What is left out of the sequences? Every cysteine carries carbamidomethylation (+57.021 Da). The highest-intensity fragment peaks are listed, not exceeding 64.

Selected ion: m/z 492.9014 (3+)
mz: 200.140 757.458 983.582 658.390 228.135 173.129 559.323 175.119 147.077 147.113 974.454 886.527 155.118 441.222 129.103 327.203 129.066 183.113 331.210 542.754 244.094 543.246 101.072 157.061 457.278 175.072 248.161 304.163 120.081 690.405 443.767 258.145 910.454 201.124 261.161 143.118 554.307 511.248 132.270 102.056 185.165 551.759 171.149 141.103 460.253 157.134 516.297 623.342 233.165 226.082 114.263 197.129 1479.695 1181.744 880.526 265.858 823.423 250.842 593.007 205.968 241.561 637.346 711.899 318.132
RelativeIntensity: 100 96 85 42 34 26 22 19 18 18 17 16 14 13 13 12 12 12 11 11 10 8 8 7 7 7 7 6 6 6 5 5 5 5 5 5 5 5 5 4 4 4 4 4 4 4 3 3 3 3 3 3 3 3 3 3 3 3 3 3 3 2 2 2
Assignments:
mz,ion
101.072,imm. Q
102.056,imm. E
147.077,a2+
157.061,b2-H2O+
175.072,b2+
175.119,y1+
244.094,b3-H2O+
304.163,y2+
441.222,y3+
542.754,y8-H2O++
543.246,y8-NH3++
551.759,y8++
554.307,y4+
637.346,y5-CH4SO+
823.423,y6-CH4SO+
910.454,y7-CH4SO+
974.454,y7+
Potential peptides: {"SSSIQSWM(+15.99)LHER": "firm"}
PTMs: oxidation on M8; Formula: C62H97N19O21S; Calculated mass: 1475.6827 Da; Error: -0.2 ppm; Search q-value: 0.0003; Precursor neutral mass: 1475.682 Da

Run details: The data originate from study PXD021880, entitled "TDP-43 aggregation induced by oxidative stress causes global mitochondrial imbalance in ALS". Taxon: Mus musculus. Proteolytic enzyme: trypsin. The experiment used Q Exactive HF as its mass spectrometer. Fragment m/z values are singly charged equivalents where a charge could be assigned, and as recorded otherwise.